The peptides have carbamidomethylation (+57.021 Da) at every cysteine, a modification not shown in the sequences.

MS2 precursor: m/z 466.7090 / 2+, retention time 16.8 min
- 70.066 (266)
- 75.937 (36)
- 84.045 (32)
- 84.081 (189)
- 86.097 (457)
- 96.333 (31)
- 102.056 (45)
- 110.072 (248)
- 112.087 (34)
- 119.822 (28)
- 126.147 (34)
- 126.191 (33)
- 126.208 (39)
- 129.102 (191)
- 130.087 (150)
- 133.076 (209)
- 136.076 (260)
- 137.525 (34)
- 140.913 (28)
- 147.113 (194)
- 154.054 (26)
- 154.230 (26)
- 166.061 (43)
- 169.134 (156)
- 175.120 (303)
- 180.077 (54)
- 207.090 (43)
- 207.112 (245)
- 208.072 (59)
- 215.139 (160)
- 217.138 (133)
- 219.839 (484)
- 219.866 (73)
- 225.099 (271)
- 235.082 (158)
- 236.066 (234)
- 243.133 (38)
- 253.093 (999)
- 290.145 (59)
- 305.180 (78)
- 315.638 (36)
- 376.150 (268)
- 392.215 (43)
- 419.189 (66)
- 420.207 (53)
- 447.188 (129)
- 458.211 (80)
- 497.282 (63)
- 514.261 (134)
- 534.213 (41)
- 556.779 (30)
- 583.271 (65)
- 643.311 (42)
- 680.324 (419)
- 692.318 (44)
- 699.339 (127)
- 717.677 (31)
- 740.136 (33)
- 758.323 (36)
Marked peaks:
- y(1)+, 147.113
- y(3)+, 305.180
- y(4)+, 420.207
- y(5)+, 583.271
- y(6)+, 680.324
- b(2)+, 253.093
- y(1)-H2O+, 129.102
- y(1)-NH3+, 130.087
- b(2)-H2O+, 235.082
- a(2)+, 225.099
- PYD internal, 376.150
- PYDA internal, 447.188
- immonium P, 70.066
- immonium K-NH3, 84.081
- immonium H, 110.072
- immonium Y, 136.076
Suggested sequence: DHPYDASK (prob. 99%)
Modifications: none
Formula: C40H57N11O15
Calculated monoisotopic mass: 931.4036 Da
Precursor mass error: -0.1 ppm
Explained intensity: 50%
Bond coverage: 5 of 7
From protein: V-type proton ATPase subunit F 1 (Vha14-1, Q24583)
Protein's organism: Drosophila melanogaster
Observed mass: 931.403 Da

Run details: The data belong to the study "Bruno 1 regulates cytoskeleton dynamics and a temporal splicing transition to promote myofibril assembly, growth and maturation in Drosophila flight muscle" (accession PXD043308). Taxon: Drosophila melanogaster. Sample details: material: flight muscle. The protein sample was treated with trypsin for digestion. MS2 spectra: HCD, acquired on Q Exactive HF.